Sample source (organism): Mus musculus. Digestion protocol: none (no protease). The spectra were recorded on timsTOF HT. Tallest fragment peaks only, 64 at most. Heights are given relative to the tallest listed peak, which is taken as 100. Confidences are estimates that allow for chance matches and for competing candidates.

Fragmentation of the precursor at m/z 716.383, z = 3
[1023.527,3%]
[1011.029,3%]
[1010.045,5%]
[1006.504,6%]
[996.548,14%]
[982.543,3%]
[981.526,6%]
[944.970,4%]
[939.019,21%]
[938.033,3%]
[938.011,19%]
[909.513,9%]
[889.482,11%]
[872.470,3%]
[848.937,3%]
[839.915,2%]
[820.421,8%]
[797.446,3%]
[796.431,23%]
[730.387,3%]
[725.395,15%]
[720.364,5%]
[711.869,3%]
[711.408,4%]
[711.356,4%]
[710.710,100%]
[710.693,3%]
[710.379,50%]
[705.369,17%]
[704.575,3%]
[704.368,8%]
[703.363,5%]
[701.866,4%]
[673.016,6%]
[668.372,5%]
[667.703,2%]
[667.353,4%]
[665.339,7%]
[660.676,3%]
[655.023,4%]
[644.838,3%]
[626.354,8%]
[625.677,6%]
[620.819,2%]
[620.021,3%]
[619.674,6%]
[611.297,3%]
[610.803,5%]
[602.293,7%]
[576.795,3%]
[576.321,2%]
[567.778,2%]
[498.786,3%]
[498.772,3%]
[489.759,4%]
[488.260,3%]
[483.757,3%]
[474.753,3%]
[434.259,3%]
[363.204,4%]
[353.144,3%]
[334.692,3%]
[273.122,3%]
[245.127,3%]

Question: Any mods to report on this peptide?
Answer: Negative.

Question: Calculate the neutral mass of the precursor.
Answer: That works out to 2146.127 Da: (m/z − 1.00728) × 3.

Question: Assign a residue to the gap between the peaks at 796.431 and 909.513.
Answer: The interval measures 113.082 and matches leucine or isoleucine (L/I), residue mass 113.084.

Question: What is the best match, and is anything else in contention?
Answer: QGSPPLKEWQSLAGPHSSKL
Estimated confidence: confident, 99%

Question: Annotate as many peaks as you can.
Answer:
m/z 245.127: a3
m/z 273.122: b3
m/z 334.692: y6 2+
m/z 353.144: b4-NH3
m/z 363.204: y7 2+
m/z 434.259: y4
m/z 498.772: y10 2+
m/z 567.778: b10-NH3 2+
m/z 610.803: b11-H2O 2+
m/z 611.297: b11-NH3 2+
m/z 625.677: y17 3+
m/z 667.353: b12-H2O 2+
m/z 668.372: y6
m/z 703.363: b13-NH3 2+
m/z 710.379: precursor-H2O 3+
m/z 710.710: precursor-NH3 3+
m/z 711.356: y13-H2O 2+
m/z 711.869: b13 2+
m/z 720.364: y13 2+
m/z 725.395: y7
m/z 796.431: y8
m/z 820.421: b8-NH3
m/z 848.937: b16-NH3 2+
m/z 889.482: y16 2+
m/z 909.513: y9
m/z 938.011: y17 2+
m/z 981.526: y18 2+
m/z 996.548: y10
m/z 1006.504: b9-NH3
m/z 1010.045: y19 2+
m/z 1023.527: b9